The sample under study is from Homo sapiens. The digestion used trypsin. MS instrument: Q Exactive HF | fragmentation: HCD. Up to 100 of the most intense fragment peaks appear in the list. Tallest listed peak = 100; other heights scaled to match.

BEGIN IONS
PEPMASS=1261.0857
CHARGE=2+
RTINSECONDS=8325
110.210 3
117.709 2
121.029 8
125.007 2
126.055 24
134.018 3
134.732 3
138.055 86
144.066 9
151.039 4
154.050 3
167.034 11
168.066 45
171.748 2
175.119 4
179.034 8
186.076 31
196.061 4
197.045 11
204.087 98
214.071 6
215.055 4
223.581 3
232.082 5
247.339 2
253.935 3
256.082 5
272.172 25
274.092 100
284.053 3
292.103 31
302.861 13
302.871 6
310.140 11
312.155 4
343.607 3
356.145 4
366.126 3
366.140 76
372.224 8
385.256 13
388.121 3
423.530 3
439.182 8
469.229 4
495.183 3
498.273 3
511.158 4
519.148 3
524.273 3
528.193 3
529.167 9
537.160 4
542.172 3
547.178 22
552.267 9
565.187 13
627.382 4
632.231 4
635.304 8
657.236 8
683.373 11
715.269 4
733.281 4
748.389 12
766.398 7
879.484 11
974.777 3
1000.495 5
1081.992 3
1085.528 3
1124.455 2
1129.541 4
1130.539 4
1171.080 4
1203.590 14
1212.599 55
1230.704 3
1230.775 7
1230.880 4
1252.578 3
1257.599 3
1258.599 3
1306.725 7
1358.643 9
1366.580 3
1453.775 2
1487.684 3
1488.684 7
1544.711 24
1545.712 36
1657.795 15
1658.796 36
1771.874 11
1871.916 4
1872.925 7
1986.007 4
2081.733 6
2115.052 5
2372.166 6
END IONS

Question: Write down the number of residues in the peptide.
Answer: Residue count: 21.

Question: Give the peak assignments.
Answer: 175.12 [y_1] | 272.17 [y_2] | 385.26 [y_3] | 627.38 [y_5] | 1000.50 [y_8] | 1129.54 [y_9] | 1257.60 [y_10] | 1358.64 [y_11] | 1487.68 [y_12] | 1544.71 [y_13] | 1657.80 [y_14] | 1871.92 [y_16] | 537.16 [b_4] | 310.14 [b_3-H3PO4] | 439.18 [b_4-H3PO4] | 519.15 [b_4-H2O] | 552.27 [b_5-H3PO4] | 632.23 [b_5-H2O] | 733.28 [b_6-H2O] | 766.40 [b_7-H3PO4] | 879.48 [b_8-H3PO4] | 1252.58 [precursor-NH3++] | 1130.54 [y_9 isotope] | 1258.60 [y_10 isotope] | 1545.71 [y_13 isotope] | 1872.93 [y_16 isotope]

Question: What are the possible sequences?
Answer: {"T(ph)PEELTILGETQEEEDEILPR": 0.99}